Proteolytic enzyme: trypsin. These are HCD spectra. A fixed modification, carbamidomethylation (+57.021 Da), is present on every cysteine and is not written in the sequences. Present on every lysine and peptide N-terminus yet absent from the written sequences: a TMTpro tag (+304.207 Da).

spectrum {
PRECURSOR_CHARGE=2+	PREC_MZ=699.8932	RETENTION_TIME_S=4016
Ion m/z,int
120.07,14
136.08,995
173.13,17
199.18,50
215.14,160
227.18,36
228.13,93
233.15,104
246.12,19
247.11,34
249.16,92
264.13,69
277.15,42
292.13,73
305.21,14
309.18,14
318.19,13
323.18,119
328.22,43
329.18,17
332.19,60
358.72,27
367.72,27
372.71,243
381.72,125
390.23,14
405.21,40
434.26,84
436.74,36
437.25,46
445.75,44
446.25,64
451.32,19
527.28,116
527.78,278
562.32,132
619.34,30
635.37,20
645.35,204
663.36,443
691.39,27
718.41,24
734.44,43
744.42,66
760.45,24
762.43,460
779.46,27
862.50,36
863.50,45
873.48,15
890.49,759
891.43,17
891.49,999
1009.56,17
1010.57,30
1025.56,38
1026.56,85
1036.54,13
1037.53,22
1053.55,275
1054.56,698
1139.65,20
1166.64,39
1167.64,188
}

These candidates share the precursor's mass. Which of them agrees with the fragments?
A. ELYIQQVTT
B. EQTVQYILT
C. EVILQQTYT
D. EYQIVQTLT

Answer B: EQTVQYILT. b and y ions with a match: 2 for A, 9 for B, 2 for C and 4 for D.

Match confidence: secure
What each peak is:
120.07	y1
136.08	immonium Y
199.18	internal IL-CO
215.14	y2-H2O
227.18	internal IL
228.13	internal VQ
233.15	y2
249.16	internal YI-CO
264.13	internal QY-CO
277.15	internal YI
292.13	internal QY
305.21	intact tag
328.22	y3-H2O
329.18	internal QTV
405.21	internal QYI
434.26	b1
562.32	b2
635.37	a3
645.35	b3-H2O
663.36	b3
734.44	a4
744.42	b4-H2O
762.43	b4
862.50	a5
890.49	b5
1025.56	a6
1036.54	b6-NH3
1053.55	b6
1166.64	b7